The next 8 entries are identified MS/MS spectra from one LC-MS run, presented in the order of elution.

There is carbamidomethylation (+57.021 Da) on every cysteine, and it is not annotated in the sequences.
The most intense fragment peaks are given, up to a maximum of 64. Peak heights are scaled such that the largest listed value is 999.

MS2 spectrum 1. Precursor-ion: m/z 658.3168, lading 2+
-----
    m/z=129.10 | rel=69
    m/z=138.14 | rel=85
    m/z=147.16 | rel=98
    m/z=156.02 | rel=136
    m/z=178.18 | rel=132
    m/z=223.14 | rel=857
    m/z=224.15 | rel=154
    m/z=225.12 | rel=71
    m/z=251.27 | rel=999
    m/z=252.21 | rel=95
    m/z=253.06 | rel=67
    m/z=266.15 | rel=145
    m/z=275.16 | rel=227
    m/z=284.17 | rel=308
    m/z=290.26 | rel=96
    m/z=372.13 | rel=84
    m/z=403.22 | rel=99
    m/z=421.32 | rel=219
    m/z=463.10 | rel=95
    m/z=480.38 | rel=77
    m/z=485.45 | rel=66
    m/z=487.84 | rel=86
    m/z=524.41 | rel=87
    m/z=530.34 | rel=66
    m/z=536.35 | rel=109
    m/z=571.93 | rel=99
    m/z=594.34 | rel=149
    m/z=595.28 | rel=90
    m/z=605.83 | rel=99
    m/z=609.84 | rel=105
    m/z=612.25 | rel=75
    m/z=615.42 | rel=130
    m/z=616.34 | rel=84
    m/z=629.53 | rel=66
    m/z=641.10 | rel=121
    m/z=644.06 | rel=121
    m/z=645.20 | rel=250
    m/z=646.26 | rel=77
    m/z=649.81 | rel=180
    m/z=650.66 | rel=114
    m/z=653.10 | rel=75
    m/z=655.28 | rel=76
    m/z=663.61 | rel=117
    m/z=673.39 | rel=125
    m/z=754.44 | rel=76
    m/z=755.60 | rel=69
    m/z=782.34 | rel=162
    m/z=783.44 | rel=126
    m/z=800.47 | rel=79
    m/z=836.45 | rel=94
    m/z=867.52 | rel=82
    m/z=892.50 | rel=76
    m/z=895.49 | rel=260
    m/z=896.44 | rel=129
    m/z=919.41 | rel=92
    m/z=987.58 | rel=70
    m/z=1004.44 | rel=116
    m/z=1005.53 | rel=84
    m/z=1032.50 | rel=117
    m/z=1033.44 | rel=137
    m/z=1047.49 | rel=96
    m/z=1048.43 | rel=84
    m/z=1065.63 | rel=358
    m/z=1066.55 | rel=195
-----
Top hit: HLTQYHDHHK
Conf.: 99%
Lower-ranked matches: none in contention
Precursor mass error: -2.1 ppm
Bonds covered: 7 of 9
Identified fragments: 251.27 b2+, 223.14 a2+, 1065.63 y8+, 284.17 y2+, 895.49 b7+, 421.32 y3+, 1066.55 y8+ isotope, 266.15 y2-H2O+, 615.42 a5+, 896.44 b7+ isotope, 673.39 y5+, 1032.50 b8+, 536.35 y4+, 403.22 y3-H2O+, 147.16 y1+, 836.45 y6+, 867.52 a7+, 480.38 b4+, 655.28 y5-H2O+, 129.10 y1-H2O+

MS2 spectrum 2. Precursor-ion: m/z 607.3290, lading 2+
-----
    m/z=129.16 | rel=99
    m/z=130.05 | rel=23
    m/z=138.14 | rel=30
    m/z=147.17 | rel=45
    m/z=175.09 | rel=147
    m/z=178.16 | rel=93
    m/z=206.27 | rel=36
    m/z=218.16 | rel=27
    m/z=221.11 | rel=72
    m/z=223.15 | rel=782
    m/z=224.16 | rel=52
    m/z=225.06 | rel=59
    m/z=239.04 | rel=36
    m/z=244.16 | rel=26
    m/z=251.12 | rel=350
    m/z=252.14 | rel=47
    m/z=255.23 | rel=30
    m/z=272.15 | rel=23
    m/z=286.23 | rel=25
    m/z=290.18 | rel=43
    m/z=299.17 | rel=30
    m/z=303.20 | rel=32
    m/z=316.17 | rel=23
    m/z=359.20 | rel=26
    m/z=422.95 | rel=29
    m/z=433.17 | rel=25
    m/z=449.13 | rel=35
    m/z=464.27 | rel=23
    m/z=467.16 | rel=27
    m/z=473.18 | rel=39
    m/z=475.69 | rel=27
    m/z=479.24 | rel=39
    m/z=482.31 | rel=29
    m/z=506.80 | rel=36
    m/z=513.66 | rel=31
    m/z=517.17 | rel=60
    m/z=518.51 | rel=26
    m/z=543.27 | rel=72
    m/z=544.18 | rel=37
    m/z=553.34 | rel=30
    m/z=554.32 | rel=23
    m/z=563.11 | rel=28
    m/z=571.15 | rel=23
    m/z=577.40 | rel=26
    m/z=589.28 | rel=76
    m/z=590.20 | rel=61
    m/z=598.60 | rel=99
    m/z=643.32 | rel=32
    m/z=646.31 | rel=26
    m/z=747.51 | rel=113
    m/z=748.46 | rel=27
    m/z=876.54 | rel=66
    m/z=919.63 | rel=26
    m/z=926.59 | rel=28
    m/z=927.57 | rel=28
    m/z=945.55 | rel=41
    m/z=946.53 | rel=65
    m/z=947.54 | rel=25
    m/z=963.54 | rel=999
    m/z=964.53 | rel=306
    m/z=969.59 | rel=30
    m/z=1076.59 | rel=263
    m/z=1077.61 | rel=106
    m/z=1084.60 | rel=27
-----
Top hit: HISETETLKR
Conf.: 99%
Lower-ranked matches: none in contention
Precursor mass error: -2.3 ppm
Bonds covered: 7 of 9
Identified fragments: 963.54 y8+, 223.15 a2+, 251.12 b2+, 964.53 y8+ isotope, 1076.59 y9+, 175.09 y1+, 747.51 y6+, 1077.61 y9+ isotope, 598.60 precursor-H2O++, 876.54 y7+, 946.53 y8-NH3+, 945.55 y8-H2O+, 449.13 b4-H2O+, 303.20 y2+, 467.16 b4+, 748.46 y6+ isotope, 646.31 y5+, 286.23 y2-NH3+, 947.54 y8-NH3+ isotope

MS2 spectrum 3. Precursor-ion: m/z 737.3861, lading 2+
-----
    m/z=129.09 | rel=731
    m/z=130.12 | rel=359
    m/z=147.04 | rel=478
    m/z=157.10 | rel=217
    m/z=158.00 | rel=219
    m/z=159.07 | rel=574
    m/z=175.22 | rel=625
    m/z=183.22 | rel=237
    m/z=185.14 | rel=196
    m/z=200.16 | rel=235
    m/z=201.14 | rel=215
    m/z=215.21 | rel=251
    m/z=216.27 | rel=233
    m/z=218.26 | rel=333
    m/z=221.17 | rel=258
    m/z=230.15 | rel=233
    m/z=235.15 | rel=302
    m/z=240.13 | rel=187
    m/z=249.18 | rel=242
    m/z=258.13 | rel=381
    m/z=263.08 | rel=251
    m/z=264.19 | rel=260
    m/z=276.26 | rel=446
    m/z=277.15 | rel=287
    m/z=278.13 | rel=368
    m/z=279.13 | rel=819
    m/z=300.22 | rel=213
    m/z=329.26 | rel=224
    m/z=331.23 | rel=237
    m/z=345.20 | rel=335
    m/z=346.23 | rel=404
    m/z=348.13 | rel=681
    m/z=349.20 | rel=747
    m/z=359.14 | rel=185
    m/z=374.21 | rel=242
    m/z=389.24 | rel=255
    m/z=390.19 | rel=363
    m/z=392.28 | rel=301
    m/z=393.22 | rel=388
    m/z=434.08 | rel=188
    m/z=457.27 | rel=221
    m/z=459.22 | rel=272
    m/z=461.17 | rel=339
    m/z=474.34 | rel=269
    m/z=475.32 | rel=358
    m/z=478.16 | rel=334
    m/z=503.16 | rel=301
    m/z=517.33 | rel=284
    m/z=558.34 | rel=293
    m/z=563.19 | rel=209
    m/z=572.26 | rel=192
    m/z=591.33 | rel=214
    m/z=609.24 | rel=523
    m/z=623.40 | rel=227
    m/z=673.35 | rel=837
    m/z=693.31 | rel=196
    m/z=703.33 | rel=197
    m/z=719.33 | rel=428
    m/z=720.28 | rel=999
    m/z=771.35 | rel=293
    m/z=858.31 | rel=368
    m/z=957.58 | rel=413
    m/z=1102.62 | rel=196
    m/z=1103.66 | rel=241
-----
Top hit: KKEDGEGNVWIAK
Conf.: 99%
Lower-ranked matches: none in contention
Precursor mass error: -3.2 ppm
Bonds covered: 8 of 12
Identified fragments: 673.35 y12++, 129.09 y1-H2O+, 159.07 imm W, 609.24 y11++, 147.04 y1+, 957.58 b9+, 858.31 b8+, 218.26 y2+, 558.34 b5+, 517.33 y4+, 331.23 y3+, 200.16 y2-H2O+, 240.13 b2-NH3+

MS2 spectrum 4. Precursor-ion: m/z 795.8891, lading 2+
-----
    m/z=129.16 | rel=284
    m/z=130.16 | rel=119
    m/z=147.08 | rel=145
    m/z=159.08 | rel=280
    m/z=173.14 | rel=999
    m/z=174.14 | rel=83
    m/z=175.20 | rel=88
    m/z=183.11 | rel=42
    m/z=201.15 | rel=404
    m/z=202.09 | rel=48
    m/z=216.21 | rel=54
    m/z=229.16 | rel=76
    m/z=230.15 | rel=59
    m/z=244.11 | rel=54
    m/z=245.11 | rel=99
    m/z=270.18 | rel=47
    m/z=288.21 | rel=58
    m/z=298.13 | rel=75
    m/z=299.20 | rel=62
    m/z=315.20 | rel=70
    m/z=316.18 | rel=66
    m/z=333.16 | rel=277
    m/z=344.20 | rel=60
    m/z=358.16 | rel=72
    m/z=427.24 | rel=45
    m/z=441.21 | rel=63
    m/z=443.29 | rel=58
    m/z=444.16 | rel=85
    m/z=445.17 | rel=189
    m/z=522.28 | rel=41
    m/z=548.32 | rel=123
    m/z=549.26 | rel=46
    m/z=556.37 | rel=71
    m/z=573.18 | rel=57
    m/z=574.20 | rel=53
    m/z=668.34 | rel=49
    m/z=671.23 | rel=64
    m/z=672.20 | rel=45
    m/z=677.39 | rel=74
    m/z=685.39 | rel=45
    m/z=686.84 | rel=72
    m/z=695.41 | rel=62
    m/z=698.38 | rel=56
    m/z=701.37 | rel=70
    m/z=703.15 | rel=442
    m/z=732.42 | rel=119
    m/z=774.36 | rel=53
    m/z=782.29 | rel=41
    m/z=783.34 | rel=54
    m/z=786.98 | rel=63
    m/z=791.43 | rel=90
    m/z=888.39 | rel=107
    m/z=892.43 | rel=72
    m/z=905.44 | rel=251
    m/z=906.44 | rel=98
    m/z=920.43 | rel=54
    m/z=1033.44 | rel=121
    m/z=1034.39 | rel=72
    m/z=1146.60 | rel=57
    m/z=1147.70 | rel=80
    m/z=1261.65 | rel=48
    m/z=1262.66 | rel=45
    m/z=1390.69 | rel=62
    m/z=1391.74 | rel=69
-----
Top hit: TVEDLKNNESQWK
Conf.: 99%
Lower-ranked matches: none in contention
Precursor mass error: -3.1 ppm
Bonds covered: 10 of 12
Identified fragments: 173.14 a2+, 201.15 b2+, 129.16 y1-H2O+, 159.08 imm W, 333.16 y2+, 905.44 y7+, 445.17 b4+, 147.08 y1+, 548.32 y4+, 1033.44 y8+, 888.39 y7-NH3+, 906.44 y7+ isotope, 791.43 y6+, 444.16 y3-NH3+ or y7-H2O++, 677.39 y5+, 1034.39 y8+ isotope, 315.20 y2-H2O+, 786.98 precursor-H2O++, 1390.69 y11+, 443.29 y3-H2O+, 1146.60 y9+, 783.34 b7-NH3+, 774.36 y6-NH3+, 668.34 b6-H2O+, 1261.65 y10+, 549.26 y4+ isotope, 1262.66 y10+ isotope, 427.24 b4-H2O+, 183.11 b2-H2O+

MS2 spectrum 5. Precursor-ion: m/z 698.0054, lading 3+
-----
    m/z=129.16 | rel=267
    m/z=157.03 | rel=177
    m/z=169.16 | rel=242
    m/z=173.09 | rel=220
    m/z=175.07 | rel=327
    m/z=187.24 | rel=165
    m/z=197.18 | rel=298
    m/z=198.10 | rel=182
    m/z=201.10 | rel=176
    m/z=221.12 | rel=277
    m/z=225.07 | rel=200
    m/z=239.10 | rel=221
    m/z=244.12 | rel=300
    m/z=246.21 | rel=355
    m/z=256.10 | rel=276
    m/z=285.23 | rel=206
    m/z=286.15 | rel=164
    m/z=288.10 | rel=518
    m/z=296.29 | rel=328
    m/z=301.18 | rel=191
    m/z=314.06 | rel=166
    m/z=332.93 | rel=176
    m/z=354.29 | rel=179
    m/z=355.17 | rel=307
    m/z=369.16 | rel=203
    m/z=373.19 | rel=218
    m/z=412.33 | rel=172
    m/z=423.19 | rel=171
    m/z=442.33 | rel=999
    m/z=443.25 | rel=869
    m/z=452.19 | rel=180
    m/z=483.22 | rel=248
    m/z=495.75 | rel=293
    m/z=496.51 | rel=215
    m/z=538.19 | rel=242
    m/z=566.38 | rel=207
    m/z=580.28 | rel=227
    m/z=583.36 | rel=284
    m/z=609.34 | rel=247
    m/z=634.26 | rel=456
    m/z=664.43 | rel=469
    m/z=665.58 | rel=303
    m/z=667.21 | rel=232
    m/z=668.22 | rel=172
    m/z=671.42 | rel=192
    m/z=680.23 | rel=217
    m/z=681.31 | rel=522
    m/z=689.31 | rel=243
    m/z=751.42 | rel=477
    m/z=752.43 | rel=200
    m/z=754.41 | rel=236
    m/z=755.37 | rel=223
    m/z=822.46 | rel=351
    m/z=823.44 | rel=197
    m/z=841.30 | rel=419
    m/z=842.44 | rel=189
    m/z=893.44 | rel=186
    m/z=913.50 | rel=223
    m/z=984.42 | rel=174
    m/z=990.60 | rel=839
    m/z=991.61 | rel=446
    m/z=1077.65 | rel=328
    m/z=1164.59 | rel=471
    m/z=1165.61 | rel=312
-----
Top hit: GDDLGAQDGVSSPAASPGHVVR
Conf.: 99%
Lower-ranked matches: none in contention
Precursor mass error: -1.8 ppm
Bonds covered: 11 of 21
Identified fragments: 990.60 y10+, 288.10 b3+, 751.42 y7+, 1164.59 y12+, 664.43 y6+, 991.61 y10+ isotope, 822.46 y8+, 1077.65 y11+, 175.07 y1+, 1165.61 y12+ isotope, 355.17 y3-H2O+, 495.75 y10++, 754.41 b17-H2O++ or b8-H2O+, 173.09 b2+, 373.19 y3+ or a4+, 752.43 y7+ isotope, 823.44 y8+ isotope, 671.42 b15++, 893.44 y9+, 332.93 y6++, 187.24 y3++

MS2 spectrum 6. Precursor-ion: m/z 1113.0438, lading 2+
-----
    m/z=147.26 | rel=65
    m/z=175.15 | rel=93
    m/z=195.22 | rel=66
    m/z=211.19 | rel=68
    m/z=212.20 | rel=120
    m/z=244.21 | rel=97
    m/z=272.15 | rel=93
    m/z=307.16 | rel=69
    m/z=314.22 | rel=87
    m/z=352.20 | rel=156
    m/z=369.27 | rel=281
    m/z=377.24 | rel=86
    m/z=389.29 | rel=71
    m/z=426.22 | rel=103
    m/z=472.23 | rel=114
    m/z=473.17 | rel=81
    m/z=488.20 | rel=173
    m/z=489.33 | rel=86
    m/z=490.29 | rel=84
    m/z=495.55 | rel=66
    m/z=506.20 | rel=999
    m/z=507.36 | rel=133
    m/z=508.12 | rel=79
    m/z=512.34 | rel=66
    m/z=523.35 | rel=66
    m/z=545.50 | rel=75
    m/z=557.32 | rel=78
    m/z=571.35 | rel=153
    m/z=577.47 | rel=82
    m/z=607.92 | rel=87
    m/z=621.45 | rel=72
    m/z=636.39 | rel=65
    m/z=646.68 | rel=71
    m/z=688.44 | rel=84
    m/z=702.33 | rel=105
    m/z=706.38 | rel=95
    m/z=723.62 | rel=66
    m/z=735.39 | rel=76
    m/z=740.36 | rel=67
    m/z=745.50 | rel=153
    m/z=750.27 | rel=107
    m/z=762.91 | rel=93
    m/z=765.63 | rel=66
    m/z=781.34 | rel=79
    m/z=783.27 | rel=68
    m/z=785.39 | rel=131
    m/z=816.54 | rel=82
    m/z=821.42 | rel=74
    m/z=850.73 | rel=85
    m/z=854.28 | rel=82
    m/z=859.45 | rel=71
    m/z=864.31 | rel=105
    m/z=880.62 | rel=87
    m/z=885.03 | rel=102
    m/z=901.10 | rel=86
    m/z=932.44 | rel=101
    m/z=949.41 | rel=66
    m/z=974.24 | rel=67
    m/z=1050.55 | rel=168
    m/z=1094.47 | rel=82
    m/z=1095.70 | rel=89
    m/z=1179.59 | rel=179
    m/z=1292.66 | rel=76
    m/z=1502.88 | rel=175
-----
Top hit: KDYQTSPLLETQAEDHPPR
Conf.: 98%
Lower-ranked matches: none in contention
Precursor mass error: -1.3 ppm
Bonds covered: 14 of 18
Identified fragments: 506.20 y4+, 369.27 y3+, 1179.59 y10+, 1502.88 y13+, 1050.55 y9+, 352.20 y3-NH3+, 507.36 y4+ isotope, 750.27 y6+, 932.44 y8-NH3+, 244.21 b2+, 706.38 b6-NH3+, 272.15 y2+, 175.15 y1+, 901.10 y16-H2O++, 1292.66 y11+, 821.42 y7+, 621.45 y5+, 389.29 b3-H2O+, 949.41 y8+, 636.39 b5+

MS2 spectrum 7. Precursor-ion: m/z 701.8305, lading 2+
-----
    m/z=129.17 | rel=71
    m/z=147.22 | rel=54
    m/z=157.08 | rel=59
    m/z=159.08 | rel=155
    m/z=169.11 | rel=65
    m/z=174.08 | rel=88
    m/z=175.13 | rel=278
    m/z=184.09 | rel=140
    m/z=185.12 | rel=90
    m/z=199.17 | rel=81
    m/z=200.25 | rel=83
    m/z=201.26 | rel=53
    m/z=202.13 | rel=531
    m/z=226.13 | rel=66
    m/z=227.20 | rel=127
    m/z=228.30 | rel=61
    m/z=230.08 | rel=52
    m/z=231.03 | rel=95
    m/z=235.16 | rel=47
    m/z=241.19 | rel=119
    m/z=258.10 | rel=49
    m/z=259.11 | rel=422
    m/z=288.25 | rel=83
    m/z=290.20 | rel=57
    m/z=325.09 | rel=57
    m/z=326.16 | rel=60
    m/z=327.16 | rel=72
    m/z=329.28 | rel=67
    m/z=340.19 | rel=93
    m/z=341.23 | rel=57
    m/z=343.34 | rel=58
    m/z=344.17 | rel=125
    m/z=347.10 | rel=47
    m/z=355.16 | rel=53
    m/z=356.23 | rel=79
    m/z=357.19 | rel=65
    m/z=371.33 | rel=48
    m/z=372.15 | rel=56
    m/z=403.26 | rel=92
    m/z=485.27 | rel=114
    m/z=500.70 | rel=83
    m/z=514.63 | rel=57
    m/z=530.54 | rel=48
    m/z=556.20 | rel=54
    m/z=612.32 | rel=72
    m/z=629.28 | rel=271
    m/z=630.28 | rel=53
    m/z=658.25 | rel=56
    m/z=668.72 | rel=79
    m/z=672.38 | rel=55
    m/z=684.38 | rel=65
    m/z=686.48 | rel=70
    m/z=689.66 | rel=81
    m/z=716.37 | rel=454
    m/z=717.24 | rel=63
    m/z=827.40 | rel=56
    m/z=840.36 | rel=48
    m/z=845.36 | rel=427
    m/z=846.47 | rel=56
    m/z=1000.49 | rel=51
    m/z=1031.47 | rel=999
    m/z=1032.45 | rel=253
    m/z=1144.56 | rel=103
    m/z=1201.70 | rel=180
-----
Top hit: NSGIWESPELDR
Conf.: 99%
Lower-ranked matches: none in contention
Precursor mass error: -4.3 ppm
Bonds covered: 9 of 11
Identified fragments: 1031.47 y8+, 202.13 b2+, 716.37 y6+, 845.36 y7+, 259.11 b3+, 175.13 y1+, 629.28 y5+, 1032.45 y8+ isotope, 1201.70 y10+, 159.08 imm W, 184.09 b2-H2O+, 344.17 a4+, 241.19 b3-H2O+, 1144.56 y9+, 231.03 a3+, 403.26 y3+, 174.08 a2+, 612.32 y5-NH3+, 717.24 y6+ isotope, 157.08 y1-H2O+, 290.20 y2+, 846.47 y7+ isotope, 372.15 b4+, 827.40 y7-H2O+, 355.16 b4-NH3+, 630.28 y5+ isotope, 1000.49 b9+

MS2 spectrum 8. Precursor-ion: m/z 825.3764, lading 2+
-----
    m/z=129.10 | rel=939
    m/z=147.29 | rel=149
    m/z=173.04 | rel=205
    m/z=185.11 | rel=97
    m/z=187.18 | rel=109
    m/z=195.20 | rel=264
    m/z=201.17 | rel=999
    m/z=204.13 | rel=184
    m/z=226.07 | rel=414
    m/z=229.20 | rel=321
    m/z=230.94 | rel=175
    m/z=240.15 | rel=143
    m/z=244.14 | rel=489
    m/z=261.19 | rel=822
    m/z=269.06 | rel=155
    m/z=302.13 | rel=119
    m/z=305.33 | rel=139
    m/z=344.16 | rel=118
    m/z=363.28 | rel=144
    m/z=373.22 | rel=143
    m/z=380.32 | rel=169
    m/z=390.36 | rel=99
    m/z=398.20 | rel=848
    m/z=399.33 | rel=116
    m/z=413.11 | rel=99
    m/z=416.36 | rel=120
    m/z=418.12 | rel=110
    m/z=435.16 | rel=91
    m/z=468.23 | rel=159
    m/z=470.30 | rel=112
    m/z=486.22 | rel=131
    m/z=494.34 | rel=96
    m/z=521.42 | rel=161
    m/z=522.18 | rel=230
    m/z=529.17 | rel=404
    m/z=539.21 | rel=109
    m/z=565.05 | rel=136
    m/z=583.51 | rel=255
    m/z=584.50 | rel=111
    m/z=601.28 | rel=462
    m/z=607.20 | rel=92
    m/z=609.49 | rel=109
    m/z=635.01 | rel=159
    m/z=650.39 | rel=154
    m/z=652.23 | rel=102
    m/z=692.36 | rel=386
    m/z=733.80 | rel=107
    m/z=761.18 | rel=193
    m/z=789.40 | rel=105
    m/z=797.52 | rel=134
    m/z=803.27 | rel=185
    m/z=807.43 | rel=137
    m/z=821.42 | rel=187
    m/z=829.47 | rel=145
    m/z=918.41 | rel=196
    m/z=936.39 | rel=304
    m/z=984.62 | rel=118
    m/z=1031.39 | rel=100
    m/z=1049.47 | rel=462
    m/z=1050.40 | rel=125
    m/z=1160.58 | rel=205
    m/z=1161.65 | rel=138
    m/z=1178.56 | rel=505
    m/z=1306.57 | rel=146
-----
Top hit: DLDKELDEYMHGGK
Conf.: 99%
Lower-ranked matches: none in contention
Precursor mass error: -1.2 ppm
Bonds covered: 11 of 13
Identified fragments: 201.17 a2+, 129.10 y1-H2O+, 398.20 y4+, 261.19 y3+, 1178.56 y10+, 244.14 y3-NH3+, 601.28 b5+, 1049.47 y9+, 529.17 y5+, 692.36 y6+, 229.20 b2+, 936.39 y8+, 918.41 y8-H2O+, 821.42 y7+, 204.13 y2+, 1306.57 y11+, 829.47 b7+, 1050.40 y9+ isotope, 344.16 b3+, 399.33 y4+ isotope, 187.18 y2-NH3+

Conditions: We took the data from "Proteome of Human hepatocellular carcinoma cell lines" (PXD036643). This one is from Homo sapiens. The sample: run type: fraction series; strain: HCCLM3; material: cultured cells; health: hepatocellular carcinoma; medium: DMEM with 10% fetal bovine serum; extract: whole-cell lysate tryptic peptides, high-pH reversed-phase fractionated; fraction: 2. Protein digestion was performed with trypsin. Mass spectrometer: Q Exactive HF. Fragmentation method: HCD. Fragment tolerance: 0.5 m/z.